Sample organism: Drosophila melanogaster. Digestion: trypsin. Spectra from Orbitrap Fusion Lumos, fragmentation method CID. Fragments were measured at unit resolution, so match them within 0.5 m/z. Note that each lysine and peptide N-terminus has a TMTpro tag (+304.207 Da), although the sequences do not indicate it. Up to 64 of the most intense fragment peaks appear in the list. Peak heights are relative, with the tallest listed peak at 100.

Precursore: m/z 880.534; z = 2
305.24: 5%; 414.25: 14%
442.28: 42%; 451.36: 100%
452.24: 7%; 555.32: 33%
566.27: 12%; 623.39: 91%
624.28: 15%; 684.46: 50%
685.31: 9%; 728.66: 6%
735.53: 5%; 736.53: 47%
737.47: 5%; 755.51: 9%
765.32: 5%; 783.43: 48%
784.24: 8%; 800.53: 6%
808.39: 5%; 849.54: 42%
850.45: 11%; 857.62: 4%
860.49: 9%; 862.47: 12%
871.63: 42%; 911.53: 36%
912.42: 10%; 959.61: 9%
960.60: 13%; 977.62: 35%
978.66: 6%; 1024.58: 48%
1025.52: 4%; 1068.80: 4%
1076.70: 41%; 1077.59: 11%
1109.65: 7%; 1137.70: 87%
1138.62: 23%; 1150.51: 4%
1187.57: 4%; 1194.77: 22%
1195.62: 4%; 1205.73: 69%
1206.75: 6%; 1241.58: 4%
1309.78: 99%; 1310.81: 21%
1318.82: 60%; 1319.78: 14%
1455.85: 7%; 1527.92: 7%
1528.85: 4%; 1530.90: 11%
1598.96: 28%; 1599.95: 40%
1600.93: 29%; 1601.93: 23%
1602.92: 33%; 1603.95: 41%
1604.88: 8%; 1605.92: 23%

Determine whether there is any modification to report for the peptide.
No.

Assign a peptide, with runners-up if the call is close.
HIEVQLLGDK, confident

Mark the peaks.
y1 451.36, y2 566.27, y3 623.39, y4 736.53, y5 849.54, y6 977.62, y7 1076.70, y8 1205.73, y9 1318.82, b1 442.28, b2 555.32, b3 684.46, b4 783.43, b5 911.53, b6 1024.58, b7 1137.70, b8 1194.77, b9 1309.78, y6-H2O 959.61, y6-NH3 960.60, y8-H2O 1187.57, a1 414.25, a4 755.51, a7 1109.65, precursor-H2O++ 871.63, y1 M+1 452.24, y3 M+1 624.28, b3 M+1 685.31, y4 M+1 737.47, b4 M+1 784.24, y5 M+1 850.45, b5 M+1 912.42, y6 M+1 978.66, b6 M+1 1025.52, y7 M+1 1077.59, b7 M+1 1138.62, b8 M+1 1195.62, y8 M+1 1206.75, b9 M+1 1310.81, y9 M+1 1319.78

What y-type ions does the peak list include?
y1, y2, y3, y4, y5, y6, y7, y8 and y9.

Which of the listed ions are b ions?
b1, b2, b3, b4, b5, b6, b7, b8 and b9.

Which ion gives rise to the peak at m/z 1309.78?
At m/z 1309.78 the ion is b9, which denotes the first 9 residues (HIEVQLLGD), charge 1+.